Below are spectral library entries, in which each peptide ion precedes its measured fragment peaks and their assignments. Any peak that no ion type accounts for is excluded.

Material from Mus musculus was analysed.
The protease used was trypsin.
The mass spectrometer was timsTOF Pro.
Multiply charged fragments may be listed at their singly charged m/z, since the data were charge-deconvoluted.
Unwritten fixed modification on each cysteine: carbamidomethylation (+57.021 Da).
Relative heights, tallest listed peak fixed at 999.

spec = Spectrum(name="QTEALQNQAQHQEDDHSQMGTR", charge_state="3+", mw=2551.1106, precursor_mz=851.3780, mass_to_charge=[2552.11,2424.07,2406.04,2323.01,2306.01,2193.97,2122.94,2105.92,2009.85,1992.82,1881.79,1639.68,1568.64,1440.59,1303.53,1175.49,1153.51,1046.43,996.43,937.42,932.88,931.40,816.38,776.32,745.35,679.32,671.33,653.33,543.28,526.25,525.26,430.19,413.16,412.18,359.15,342.12,333.19], intensity=[999,65,47,386,53,238,190,57,438,193,327,136,83,190,62,35,47,31,25,25,27,62,199,31,47,92,44,43,49,68,62,59,141,30,28,58,25], label=["p","y21","y21-H2O","y20","y20-NH3","y19","y18","y18-NH3","y17","y17-NH3","y16","y14","y13","y12","y11","y10","y20-NH3++","y9","y17-H2O++","b16++","y16-NH3++","y8","y7","y13-NH3++","b13-NH3++","y6","b6","b6-H2O","b5","b5-NH3","b5-H2O","b4","b4-NH3","b4-H2O","b3","b3-NH3","y3"])
Conf.: almost certain, 99%

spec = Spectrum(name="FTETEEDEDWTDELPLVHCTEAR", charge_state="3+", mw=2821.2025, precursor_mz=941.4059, mass_to_charge=[2822.21,2574.07,2445.05,2347.01,2214.96,1970.90,1195.62,1172.50,1043.48,981.37,863.91,858.70,773.34,737.30,662.83,608.25,590.25,580.26,360.15], intensity=[999,14,106,17,40,32,34,24,24,11,13,22,37,35,15,33,15,10,15], label=["p","y21","y20","b19","y18","y16","y10","y19++","y17++","b8","y14++","y21+++","y6","b6","y11++","b5","b5-H2O","a5","b3-H2O"])
Conf.: almost certain, 99%